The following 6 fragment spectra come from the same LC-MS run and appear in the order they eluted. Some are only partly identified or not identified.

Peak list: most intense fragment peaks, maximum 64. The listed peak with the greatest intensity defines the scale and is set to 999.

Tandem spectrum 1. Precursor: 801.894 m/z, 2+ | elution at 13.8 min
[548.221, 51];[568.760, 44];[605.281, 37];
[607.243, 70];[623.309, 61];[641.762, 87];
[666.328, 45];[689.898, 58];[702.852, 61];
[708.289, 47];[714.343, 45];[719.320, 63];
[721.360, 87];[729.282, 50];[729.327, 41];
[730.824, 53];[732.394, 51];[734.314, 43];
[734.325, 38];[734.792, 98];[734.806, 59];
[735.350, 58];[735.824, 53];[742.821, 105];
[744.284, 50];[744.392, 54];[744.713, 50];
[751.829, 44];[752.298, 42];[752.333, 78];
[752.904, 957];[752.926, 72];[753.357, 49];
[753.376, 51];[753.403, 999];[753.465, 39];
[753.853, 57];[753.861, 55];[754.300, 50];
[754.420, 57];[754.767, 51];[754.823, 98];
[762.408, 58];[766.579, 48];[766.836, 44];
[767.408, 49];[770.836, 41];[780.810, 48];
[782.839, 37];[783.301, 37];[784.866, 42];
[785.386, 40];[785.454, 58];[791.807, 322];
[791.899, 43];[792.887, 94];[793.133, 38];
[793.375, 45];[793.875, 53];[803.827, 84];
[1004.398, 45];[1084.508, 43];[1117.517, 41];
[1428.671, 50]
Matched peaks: b8-H3PO4 (721.360) | y13-NH3 2+ (729.327) | precursor-H3PO4 2+ (752.904) | y6-NH3 (767.408) | precursor-H2O 2+ (792.887) | precursor-NH3 2+ (793.375) | precursor-NH3 2+ isotope (793.875) | y9-H2O (1117.517) | b13 (1428.671)
Peptide: KGPGQPSS[Phospho]PQRLDR
Match confidence: 45%
Alternative assignments: KGPGQPS[Phospho]SPQRLDR (15%)
The doubt is over which residue is modified.

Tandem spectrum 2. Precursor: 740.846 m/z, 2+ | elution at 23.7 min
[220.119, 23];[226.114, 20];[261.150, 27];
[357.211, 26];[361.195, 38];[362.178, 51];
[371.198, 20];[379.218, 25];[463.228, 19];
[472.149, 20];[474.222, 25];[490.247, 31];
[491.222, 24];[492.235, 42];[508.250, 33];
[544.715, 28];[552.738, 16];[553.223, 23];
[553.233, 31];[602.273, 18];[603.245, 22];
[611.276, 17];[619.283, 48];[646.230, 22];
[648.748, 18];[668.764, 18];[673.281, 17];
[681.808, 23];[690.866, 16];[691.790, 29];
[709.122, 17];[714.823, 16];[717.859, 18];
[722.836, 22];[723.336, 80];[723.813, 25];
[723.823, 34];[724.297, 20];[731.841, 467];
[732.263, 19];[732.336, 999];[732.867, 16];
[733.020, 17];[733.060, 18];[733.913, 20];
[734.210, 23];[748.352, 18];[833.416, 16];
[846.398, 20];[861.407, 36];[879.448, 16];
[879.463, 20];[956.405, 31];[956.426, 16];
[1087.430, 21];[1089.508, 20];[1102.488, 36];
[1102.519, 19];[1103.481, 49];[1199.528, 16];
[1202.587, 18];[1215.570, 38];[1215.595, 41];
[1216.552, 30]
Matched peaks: b3-H2O (361.195) | b3-NH3 (362.178) | b4-H2O (490.247) | b4-NH3 (491.222) | b4 (508.250) | y4 (603.245) | b5-NH3 (619.283) | precursor-H2O 2+ (731.841) | precursor-NH3 2+ (732.336) | b7-NH3 (861.407) | y7-NH3 (956.405) | y8 (1102.488) | y9 (1215.570)
Peptide: QHLEQEIY[Phospho]VNK
Match confidence: 90%
Molecular formula: C62H98N17O23P
Explained intensity: 61%
Taxon: Homo sapiens

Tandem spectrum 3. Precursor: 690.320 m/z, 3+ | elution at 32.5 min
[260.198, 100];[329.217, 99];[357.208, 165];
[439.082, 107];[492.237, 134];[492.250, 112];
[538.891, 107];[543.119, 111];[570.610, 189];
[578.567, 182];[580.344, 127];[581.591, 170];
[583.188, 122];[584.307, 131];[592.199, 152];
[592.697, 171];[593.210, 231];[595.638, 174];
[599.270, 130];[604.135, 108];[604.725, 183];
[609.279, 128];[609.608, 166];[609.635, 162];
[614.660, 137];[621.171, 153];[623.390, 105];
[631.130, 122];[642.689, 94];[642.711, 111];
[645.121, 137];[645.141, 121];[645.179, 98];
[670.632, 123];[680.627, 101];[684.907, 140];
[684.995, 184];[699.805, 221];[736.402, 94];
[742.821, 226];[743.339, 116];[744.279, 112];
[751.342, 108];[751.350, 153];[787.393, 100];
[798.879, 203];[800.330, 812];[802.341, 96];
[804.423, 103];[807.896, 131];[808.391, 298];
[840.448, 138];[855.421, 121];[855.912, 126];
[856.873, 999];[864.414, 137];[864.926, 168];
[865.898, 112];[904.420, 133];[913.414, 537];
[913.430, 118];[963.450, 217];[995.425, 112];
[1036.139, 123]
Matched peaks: y2 (260.198) | a4 (329.217) | b4 (357.208) | y17 3+ (609.279) | y17 3+ isotope (609.608) | y14 2+ (742.821) | y15-H3PO4 2+ (751.342) | y7 (751.350) | b17-H3PO4 2+ (798.879) | y15 2+ (800.330) | y16-H3PO4 2+ (807.896) | y16 2+ (856.873) | y17-H3PO4 2+ (864.414) | y17-H2O 2+ (904.420) | y17 2+ (913.414)
Peptide: GSVILDSGHLS[Phospho]TASSSDDLK
Match confidence: 30%
Alternative assignments: GSVILDSGHLSTASS[Phospho]SDDLK (25%); GSVILDSGHLST[Phospho]ASSSDDLK (15%); GSVILDSGHLSTASSS[Phospho]DDLK (10%)
The doubt is over which residue is modified.

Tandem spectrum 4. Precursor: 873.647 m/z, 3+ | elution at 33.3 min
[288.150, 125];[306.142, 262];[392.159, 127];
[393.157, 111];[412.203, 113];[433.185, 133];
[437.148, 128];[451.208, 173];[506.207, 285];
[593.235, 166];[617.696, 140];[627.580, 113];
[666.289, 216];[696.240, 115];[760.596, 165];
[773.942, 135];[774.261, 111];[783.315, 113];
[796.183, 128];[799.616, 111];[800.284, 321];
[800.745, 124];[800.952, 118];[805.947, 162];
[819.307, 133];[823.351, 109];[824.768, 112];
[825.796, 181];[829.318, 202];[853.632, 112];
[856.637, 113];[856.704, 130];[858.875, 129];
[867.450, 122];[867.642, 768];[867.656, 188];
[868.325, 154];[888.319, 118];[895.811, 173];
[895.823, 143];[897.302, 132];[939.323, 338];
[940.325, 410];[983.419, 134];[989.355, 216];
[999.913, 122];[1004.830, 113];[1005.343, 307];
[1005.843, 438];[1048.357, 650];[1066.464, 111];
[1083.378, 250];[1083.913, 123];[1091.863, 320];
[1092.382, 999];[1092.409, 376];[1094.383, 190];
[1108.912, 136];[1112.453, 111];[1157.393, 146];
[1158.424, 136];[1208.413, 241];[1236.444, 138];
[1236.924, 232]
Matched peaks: b3 (306.142) | int. MSSM (437.148) | b5-H2O (506.207) | b6-H2O (593.235) | y11 2+ (774.261) | b8 (829.318) | precursor-H2O 3+ (867.642) | b9-H2O (868.325) | y14 2+ (895.811) | y15 2+ (939.323) | y7 (989.355) | y16 2+ (1004.830) | y17 2+ (1048.357) | y18-NH3 2+ (1083.378) | y18 2+ (1091.863) | y19 2+ (1157.393) | y21 2+ (1236.444)
Peptide: FGTMSSMSGADDTVY[Phospho]MEY[Phospho]HSSR
Match confidence: 90%
Molecular formula: C102H153N27O44P2S3
Explained intensity: 34%
Taxon: Homo sapiens

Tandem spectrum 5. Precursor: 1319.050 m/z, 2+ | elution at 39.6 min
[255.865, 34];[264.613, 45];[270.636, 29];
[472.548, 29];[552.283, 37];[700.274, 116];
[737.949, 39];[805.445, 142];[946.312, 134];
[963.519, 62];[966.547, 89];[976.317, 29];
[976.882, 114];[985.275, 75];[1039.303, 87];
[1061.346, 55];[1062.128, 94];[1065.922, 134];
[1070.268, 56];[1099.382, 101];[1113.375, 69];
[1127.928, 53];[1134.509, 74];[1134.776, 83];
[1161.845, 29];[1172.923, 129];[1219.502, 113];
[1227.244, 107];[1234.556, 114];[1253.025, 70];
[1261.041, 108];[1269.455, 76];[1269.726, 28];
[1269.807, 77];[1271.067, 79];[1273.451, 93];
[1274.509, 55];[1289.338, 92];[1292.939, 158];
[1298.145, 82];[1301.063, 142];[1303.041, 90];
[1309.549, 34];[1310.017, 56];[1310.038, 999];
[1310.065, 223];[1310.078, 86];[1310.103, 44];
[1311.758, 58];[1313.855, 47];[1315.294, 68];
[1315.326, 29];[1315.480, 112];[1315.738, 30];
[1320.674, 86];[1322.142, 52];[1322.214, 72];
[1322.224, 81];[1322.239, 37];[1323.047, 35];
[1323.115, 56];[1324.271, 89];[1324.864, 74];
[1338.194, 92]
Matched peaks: y7 (805.445) | b8 (946.312) | y9 (963.519) | b9 (1061.346) | precursor-H2O 2+ (1310.038)
Peptide: EAGDVC[Carbamidomethyl]Y[Phospho]ADVY[Phospho]RDGTGVVEFVR
Match confidence: 55%

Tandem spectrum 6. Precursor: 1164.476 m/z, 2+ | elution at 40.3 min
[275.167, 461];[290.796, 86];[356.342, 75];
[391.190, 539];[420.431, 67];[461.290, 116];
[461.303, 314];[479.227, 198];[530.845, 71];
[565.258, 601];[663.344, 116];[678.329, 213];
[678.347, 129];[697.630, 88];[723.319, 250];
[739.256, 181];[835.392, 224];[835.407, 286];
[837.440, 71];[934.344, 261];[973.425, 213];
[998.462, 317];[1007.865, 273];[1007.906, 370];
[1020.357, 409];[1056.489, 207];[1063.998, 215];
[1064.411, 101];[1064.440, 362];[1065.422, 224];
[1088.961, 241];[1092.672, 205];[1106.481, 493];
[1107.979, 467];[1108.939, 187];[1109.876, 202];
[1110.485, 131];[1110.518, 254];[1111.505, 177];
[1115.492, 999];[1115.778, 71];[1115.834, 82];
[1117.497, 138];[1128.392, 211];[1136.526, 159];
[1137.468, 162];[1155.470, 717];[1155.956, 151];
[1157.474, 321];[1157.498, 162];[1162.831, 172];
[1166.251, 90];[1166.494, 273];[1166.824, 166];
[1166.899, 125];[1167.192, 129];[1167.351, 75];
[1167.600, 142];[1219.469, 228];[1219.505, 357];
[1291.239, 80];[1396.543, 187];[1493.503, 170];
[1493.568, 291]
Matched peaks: y3 (391.190) | y5 (565.258) | b6 (663.344) | y6 (678.347) | b8 (835.392) | y17 2+ (934.344) | y18 2+ (1007.865) | y19 2+ (1064.411) | y10 (1110.485) | precursor-H3PO4 2+ (1115.492) | precursor-H2O 2+ (1155.470) | precursor-NH3 2+ (1155.956) | y13 (1493.568)
Peptide: LSLFSDGDSS[Phospho]ESEDTLSSSER
Match confidence: 45%
Alternative assignments: LSLFSDGDS[Phospho]SESEDTLSSSER (30%); LSLFSDGDSSES[Phospho]EDTLSSSER (10%)
The doubt is over which residue is modified.
Taxon: Homo sapiens

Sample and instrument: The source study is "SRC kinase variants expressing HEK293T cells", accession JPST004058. Organism: Homo sapiens. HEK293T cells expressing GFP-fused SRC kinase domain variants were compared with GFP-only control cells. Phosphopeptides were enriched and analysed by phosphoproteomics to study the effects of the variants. The sample: strain: HEK293T; material: cell lysate; extract: TiO2 phosphopeptide enrichment. Protein cleavage by trypsin.